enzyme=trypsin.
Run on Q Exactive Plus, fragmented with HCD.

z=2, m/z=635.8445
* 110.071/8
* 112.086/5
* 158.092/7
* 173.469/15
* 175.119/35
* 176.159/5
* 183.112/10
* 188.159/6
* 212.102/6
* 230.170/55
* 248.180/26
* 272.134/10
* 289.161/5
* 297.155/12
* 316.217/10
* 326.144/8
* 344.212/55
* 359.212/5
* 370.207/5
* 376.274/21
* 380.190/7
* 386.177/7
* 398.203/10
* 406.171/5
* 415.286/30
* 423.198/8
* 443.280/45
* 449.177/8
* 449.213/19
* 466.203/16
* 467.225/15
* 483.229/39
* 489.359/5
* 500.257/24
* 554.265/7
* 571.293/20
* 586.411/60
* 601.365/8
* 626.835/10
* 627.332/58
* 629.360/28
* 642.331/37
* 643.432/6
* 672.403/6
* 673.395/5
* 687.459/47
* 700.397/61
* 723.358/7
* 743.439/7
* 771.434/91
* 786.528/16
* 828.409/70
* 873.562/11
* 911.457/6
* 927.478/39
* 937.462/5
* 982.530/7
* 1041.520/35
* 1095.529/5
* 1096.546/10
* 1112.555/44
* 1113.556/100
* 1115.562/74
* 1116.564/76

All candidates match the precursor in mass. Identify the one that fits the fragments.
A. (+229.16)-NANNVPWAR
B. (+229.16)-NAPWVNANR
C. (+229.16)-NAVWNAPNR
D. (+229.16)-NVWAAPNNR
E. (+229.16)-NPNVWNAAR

The peptide is (+229.16)-NVWAAPNNR (D). The b and y ion matches total 3 for A, 5 for B, 7 for C, 13 for D and 3 for E.

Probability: 0.99
Annotation: immonium R-NH3 = 112.086, y1-NH3 = 158.092, y1 = 175.119, internal PN = 212.102, tag ion = 230.170, y2-NH3 = 272.134, y2 = 289.161, a1 = 316.217, internal PNN = 326.144, b1 = 344.212, y3-NH3 = 386.177, a2 = 415.286, b2 = 443.280, y4-NH3 = 483.229, y4 = 500.257, y5-NH3 = 554.265, y5 = 571.293, a3 = 601.365, parent-H2O++ = 626.835, parent-NH3++ = 627.332, b3 = 629.360, y6 = 642.331, a4 = 672.403, b4 = 700.397, a5 = 743.439, b5 = 771.434, y7 = 828.409, y8 = 927.478, b7 = 982.530